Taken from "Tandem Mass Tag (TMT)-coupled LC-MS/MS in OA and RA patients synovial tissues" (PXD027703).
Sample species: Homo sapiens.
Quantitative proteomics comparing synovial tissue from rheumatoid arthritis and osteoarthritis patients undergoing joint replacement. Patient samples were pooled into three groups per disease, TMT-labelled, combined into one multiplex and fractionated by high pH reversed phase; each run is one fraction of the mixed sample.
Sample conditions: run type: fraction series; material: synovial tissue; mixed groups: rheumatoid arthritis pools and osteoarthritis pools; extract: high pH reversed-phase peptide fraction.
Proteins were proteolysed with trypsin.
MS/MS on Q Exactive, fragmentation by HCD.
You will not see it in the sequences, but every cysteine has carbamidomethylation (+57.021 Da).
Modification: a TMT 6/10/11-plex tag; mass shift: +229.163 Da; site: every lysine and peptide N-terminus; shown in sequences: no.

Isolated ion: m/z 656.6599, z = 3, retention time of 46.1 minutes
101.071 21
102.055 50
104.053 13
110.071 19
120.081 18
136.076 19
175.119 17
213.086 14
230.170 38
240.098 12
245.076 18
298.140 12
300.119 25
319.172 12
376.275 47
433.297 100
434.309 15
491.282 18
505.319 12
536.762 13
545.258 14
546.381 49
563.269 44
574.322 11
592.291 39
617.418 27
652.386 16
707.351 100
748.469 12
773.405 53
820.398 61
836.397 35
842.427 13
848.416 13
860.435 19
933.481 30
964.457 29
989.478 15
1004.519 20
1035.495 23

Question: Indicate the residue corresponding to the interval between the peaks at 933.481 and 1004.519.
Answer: Taking the difference yields 71.038, in agreement with alanine (A), residue mass 71.037.

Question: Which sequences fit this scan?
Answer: GFGTDEQAIIDCLGSR [0.99]

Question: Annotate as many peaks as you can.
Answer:
b5: 707.351
y7: 820.398
immonium E: 102.055
y5: 592.291
intact tag: 230.170
b6: 836.397
y8: 933.481
b7: 964.457
b8: 1035.495
immonium Q: 101.071
y9: 1004.519
immonium F: 120.081
b3: 491.282
y1: 175.119
y3: 319.172
b4-H2O: 574.322

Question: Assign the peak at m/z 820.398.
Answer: Ion: y7. m/z: 820.398. Corresponds to the last 7 residues (IDCLGSR), charge 1+.

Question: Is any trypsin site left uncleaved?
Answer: It has none.

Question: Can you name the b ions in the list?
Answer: b3, b5, b6, b7 and b8.